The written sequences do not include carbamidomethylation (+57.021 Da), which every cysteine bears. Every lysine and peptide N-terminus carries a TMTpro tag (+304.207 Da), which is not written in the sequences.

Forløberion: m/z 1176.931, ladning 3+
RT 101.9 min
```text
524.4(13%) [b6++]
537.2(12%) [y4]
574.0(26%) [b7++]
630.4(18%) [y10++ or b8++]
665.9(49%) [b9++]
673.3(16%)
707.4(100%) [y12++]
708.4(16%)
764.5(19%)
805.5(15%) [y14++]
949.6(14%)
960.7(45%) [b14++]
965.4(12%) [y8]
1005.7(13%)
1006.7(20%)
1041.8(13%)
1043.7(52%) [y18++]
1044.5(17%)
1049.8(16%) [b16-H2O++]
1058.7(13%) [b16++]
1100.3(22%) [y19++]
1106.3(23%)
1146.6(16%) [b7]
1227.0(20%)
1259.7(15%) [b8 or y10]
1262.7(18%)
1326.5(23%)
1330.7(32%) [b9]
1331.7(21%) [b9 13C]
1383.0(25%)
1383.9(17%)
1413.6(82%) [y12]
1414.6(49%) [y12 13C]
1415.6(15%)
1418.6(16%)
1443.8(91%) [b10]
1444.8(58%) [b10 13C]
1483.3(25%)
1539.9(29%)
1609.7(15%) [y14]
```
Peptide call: WIDTQVVLALPYDTPVPGYMNNTVNTM[Oxidation]R
How sure: 85%
Alternative assignments: WIDTQVVLALPYDTPVPGYM[Oxidation]NNTVNTMR, 5%
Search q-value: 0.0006
Species: Homo sapiens
Stretches of unproven order: W1-V6, L8-A9, P11-T14, P15-V16, P17-M20, N21-V24, N25-R28

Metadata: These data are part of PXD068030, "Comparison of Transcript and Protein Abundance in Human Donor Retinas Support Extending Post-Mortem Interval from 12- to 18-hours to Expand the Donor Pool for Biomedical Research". Origin (species): Homo sapiens. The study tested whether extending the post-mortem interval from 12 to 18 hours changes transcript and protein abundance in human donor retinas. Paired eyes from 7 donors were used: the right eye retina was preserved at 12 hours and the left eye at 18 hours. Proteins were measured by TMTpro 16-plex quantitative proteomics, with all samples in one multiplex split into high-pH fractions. Experimental condition: material: retina (macular punch inferior to fovea); mixed in multiplex: post-mortem interval 12 h and 18 h, 7 donors; fraction: high pH fraction 31% acetonitrile. Proteins were digested with trypsin. Acquisition: CID on Orbitrap Eclipse. Fragment tolerance: 0.5 m/z.